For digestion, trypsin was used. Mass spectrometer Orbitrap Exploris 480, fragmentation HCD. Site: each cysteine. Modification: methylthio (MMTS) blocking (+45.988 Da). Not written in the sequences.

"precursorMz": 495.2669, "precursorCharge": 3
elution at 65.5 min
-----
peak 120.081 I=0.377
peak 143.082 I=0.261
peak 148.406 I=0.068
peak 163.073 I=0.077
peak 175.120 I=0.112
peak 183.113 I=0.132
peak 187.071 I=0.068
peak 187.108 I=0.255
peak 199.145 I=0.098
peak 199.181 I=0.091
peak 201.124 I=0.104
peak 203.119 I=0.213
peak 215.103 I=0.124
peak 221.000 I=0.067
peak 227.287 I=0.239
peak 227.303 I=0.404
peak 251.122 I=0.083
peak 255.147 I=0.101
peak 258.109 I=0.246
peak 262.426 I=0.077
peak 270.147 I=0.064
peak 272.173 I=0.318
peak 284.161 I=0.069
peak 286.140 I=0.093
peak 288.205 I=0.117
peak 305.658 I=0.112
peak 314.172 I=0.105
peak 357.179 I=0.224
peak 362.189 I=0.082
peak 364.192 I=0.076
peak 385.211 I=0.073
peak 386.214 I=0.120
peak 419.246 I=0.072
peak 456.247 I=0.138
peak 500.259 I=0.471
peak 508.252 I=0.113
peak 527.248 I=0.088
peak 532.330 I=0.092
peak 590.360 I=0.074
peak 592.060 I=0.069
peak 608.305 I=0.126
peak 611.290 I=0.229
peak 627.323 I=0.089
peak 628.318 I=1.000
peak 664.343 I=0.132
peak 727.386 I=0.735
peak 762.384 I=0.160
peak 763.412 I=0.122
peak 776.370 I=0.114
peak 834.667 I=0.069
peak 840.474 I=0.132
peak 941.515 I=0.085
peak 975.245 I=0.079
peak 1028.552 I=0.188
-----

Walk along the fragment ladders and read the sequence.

The precursor is at m/z 495.2669, its charge is 3+, and its neutral mass is 1482.779 Da.

The y-ion series, read from the C-terminus, with a start of 19.018 (water plus a proton):
y1 175.120: +156.102 = R
y2 272.173: +97.053 = P
y3 386.214: +114.041 = N
y4 500.259: +114.045 = N
y5 628.318: +128.059 = Q
y6 727.386: +99.068 = V
y7 840.474: +113.088 = L/I
y8 941.515: +101.041 = T
y9 1028.552: +87.037 = S
Subtract the last y ion from the whole peptide (MH+): 455.23 = an open gap

The b series goes from the N-terminus, and its starting value is a proton (1.007):
b2 143.082: +142.075 = possibly A + A
b3 258.109: +115.027 = D
b4 357.179: +99.070 = V
b5 456.247: +99.068 = V

Result: [142.075 Da]DVVSTLVQNNPR, incomplete where a mass is shown. Leu and Ile weigh the same, so both are written L.

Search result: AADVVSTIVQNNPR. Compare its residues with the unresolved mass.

142.075: AA, 142.074 by calculation
Its calculated mass is 1482.779 Da, and the precursor gives 1482.779.

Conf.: very strong, 99%
Annotated peaks: 143.082 (b2) | 175.120 (y1) | 187.071 (int AD) | 187.108 (int VS) | 199.145 (int VV) | 215.103 (int DV) | 255.147 (y2-NH3) | 258.109 (b3) | 272.173 (y2) | 286.140 (int ADV) | 314.172 (int DVV) | 357.179 (b4) | 385.211 (int ADVV) | 386.214 (y3) | 456.247 (b5) | 500.259 (y4) | 611.290 (y5-NH3) | 628.318 (y5) | 727.386 (y6) | 840.474 (y7) | 941.515 (y8) | 1028.552 (y9)